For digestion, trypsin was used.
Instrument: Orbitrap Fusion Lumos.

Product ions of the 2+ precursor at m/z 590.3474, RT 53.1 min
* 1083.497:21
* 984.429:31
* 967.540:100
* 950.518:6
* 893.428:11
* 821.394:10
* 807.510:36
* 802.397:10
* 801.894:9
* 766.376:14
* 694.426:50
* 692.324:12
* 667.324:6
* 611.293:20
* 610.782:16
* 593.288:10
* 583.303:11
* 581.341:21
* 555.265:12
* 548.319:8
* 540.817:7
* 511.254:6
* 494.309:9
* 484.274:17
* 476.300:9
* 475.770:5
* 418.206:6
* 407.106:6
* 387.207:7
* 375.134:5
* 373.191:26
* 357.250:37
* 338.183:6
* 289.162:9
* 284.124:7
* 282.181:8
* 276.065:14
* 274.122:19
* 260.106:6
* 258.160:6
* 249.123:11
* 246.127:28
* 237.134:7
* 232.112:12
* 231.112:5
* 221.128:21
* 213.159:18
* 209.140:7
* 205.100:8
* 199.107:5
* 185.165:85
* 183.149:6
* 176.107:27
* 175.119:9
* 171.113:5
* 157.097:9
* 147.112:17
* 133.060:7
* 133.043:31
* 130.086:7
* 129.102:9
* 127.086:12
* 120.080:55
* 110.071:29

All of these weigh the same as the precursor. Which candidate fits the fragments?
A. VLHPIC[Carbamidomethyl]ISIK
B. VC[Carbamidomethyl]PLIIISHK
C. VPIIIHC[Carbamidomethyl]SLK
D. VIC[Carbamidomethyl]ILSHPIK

Option D, VIC[Carbamidomethyl]ILSHPIK.

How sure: very strong, 99%
Peaks accounted for: 110.071 -> immonium H; 129.102 -> y1-H2O; 130.086 -> y1-NH3; 133.043 -> immonium C(cam); 147.112 -> y1; 185.165 -> a2; 213.159 -> b2; 246.127 -> IC[Carbamidomethyl]-CO internal; 274.122 -> IC[Carbamidomethyl] internal; 338.183 -> LSH internal; 357.250 -> y3; 373.191 -> b3; 387.207 -> IC[Carbamidomethyl]I internal; 476.300 -> y4-H2O; 484.274 -> y8++; 494.309 -> y4; 540.817 -> y9++; 581.341 -> y5; 694.426 -> y6; 807.510 -> y7; 950.518 -> y8-NH3; 967.540 -> y8